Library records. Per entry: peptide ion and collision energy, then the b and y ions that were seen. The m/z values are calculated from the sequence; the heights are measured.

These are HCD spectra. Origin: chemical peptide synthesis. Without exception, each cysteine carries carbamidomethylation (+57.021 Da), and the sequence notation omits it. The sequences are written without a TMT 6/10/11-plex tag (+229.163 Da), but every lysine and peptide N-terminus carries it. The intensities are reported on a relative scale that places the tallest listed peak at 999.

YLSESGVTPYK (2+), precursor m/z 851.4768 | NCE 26
376.276;340 (y1)
393.234;440 (b1)
506.318;380 (b2)
539.339;30 (y2)
593.350;160 (b3)
636.392;999 (y3)
722.392;350 (b4)
737.440;490 (y4)
809.424;200 (b5)
836.508;110 (y5)
866.446;170 (b6)
893.529;220 (y6)
965.514;430 (b7)
980.561;310 (y7)
1066.562;579 (b8)
1109.604;100 (y8)
1163.615;10 (b9)
1196.636;340 (y9)
1309.720;250 (y10)
1326.678;100 (b10)

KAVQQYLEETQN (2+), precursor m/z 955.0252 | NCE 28
261.119;160 (y2)
362.167;170 (y3)
491.210;40 (y4)
587.428;90 (b1)
588.861;320 (b6 2+)
620.252;50 (y5)
645.403;430 (b7 2+)
658.465;50 (b2)
709.924;689 (b8 2+)
733.336;40 (y6)
757.534;120 (b3)
774.445;999 (b9 2+)
824.969;749 (b10 2+)
885.592;100 (b4)
888.998;629 (b11 2+)
896.400;20 (y7)
1013.651;100 (b5)
1024.458;10 (y8)
1152.517;10 (y9)
1176.714;120 (b6)
1289.798;110 (b7)
1418.841;90 (b8)
1547.883;90 (b9)
1648.931;40 (b10)

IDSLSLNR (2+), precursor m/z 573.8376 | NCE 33
175.119;999 (y1)
289.162;70 (y2)
343.254;360 (b1)
402.246;60 (y3)
458.281;869 (b2)
489.278;70 (y4)
545.313;220 (b3)
602.362;60 (y5)
658.397;240 (b4)
689.394;559 (y6)
745.429;360 (b5)
804.421;250 (y7)
858.513;150 (b6)
972.556;190 (b7)

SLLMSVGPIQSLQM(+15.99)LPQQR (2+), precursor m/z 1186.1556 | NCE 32
175.119;285 (y1)
303.178;48 (y2)
317.202;285 (b1)
430.286;619 (b2)
528.289;951 (y4)
543.370;999 (b3)
641.373;238 (y5)
674.411;619 (b4)
761.443;714 (b5)
860.511;571 (b6)
916.467;48 (y7)
917.533;428 (b7)
1127.670;95 (b9)
1511.800;143 (y13)

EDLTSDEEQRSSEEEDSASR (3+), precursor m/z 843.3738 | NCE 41
175.119;390 (y1)
262.151;50 (y2)
333.188;60 (y3)
359.213;130 (b1)
420.220;999 (y4)
474.240;549 (b2)
535.247;170 (y5)
587.324;200 (b3)
664.290;120 (y6)
688.371;160 (b4)
690.803;170 (y12 2+)
755.324;60 (y13 2+)
775.404;60 (b5)
793.332;130 (y7)
819.846;260 (y14 2+)
868.395;110 (b13 2+)
890.430;360 (b6)
922.375;70 (y8)
932.916;90 (b14 2+)
1009.407;90 (y9)
1019.473;180 (b7)
1027.941;130 (y18 2+)
1054.951;180 (b16 2+)
1096.439;160 (y10)
1098.467;60 (b17 2+)
1148.516;70 (b8)
1177.501;80 (b19 2+)

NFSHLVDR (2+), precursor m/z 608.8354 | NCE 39
175.119;999 (y1)
290.146;440 (y2)
344.213;170 (b1)
358.190;569 (b4 2+)
389.214;180 (y3)
414.732;200 (b5 2+)
464.266;50 (b6 2+)
491.282;130 (b2)
502.298;60 (y4)
521.780;80 (b7 2+)
578.314;300 (b3)
639.357;60 (y5)
715.372;290 (b4)
726.389;90 (y6)
828.457;90 (b5)
873.458;80 (y7)
927.525;30 (b6)
1042.552;140 (b7)

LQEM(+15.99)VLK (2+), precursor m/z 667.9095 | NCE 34
343.254;999 (b1)
376.276;829 (y1)
471.313;559 (b2)
489.360;519 (y2)
588.428;370 (y3)
600.355;669 (b3)
735.464;120 (y4)
747.391;130 (b4)
846.459;170 (b5)
864.506;150 (y5)
959.543;170 (b6)
992.565;220 (y6)

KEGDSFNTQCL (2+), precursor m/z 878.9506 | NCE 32
132.102;20 (y1)
292.133;589 (y2)
420.191;80 (y3)
488.279;140 (b5 2+)
521.239;20 (y4)
561.813;150 (b6 2+)
587.428;130 (b1)
618.835;729 (b7 2+)
669.359;619 (b8 2+)
716.471;110 (b2)
733.388;999 (b9 2+)
773.492;30 (b3)
813.403;360 (b10 2+)
869.382;20 (y7)
888.519;370 (b4)
975.551;100 (b5)
1122.620;120 (b6)
1236.662;260 (b7)
1337.710;80 (b8)
1465.769;70 (b9)

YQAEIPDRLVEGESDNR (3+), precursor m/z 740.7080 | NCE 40
175.119;210 (y1)
289.162;999 (y2)
393.234;160 (b1)
404.189;20 (y3)
491.221;80 (y4)
521.292;170 (b2)
587.794;130 (y10 2+)
592.329;160 (b3)
601.822;60 (b8 2+)
658.364;20 (b9 2+)
677.285;130 (y6)
693.834;20 (y12 2+)
707.898;20 (b10 2+)
721.372;430 (b4)
750.376;60 (y13 2+)
772.420;30 (b11 2+)
800.930;20 (b12 2+)
806.328;90 (y7)
834.456;160 (b5)
850.416;10 (y15 2+)
865.452;20 (b13 2+)
905.396;50 (y8)
966.481;60 (b15 2+)
1018.480;50 (y9)
1023.503;20 (b16 2+)
1046.536;30 (b7)